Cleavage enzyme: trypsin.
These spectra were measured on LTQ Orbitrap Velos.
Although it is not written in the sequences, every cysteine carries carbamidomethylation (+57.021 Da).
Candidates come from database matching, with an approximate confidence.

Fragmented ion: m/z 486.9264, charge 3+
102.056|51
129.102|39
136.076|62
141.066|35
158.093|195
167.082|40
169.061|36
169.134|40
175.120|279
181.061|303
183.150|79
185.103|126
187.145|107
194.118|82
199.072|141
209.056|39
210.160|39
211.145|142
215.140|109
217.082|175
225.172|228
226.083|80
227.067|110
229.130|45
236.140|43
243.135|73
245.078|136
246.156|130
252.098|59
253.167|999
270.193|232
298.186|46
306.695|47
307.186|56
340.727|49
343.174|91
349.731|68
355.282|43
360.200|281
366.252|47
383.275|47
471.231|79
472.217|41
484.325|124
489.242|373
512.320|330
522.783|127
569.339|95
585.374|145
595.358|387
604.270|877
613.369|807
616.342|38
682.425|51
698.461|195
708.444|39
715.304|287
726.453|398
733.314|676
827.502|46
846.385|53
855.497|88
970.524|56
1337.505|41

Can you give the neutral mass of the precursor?
1457.757 Da, calculated as (m/z − 1.00728) × 3.

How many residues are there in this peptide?
12 residues in total.

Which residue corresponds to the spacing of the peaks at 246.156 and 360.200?
The separation is 114.044, consistent with asparagine (N) at residue mass 114.043.

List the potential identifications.
LRIETLEDENAR, 0.99

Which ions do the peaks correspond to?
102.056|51 Imm-E
129.102|39 ?
136.076|62 ?
141.066|35 ?
158.093|195 y1-NH3
167.082|40 ?
169.061|36 ?
169.134|40 ?
175.120|279 y1
181.061|303 ?
183.150|79 ?
185.103|126 ?
187.145|107 int. TL-CO
194.118|82 ?
199.072|141 ?
209.056|39 ?
210.160|39 ?
211.145|142 ?
215.140|109 int. TL
217.082|175 int. ED-CO
225.172|228 ?
226.083|80 ?
227.067|110 int. ED-H2O
229.130|45 y2-NH3
236.140|43 ?
243.135|73 int. IE
245.078|136 int. ED
246.156|130 y2
252.098|59 ?
253.167|999 b2-NH3
270.193|232 b2
298.186|46 b5-H2O++
306.695|47 ?
307.186|56 b5++
340.727|49 ?
343.174|91 y3-NH3
349.731|68 ?
355.282|43 a3
360.200|281 y3
366.252|47 b3-NH3
383.275|47 b3
471.231|79 y4-H2O
472.217|41 y4-NH3
484.325|124 a4
489.242|373 y4
512.320|330 b4
522.783|127 ?
569.339|95 ?
585.374|145 a5
595.358|387 b5-H2O
604.270|877 y5
613.369|807 b5
616.342|38 ?
682.425|51 ?
698.461|195 a6
708.444|39 b6-H2O
715.304|287 y6-H2O
726.453|398 b6
733.314|676 y6
827.502|46 a7
846.385|53 ?
855.497|88 b7
970.524|56 b8
1337.505|41 ?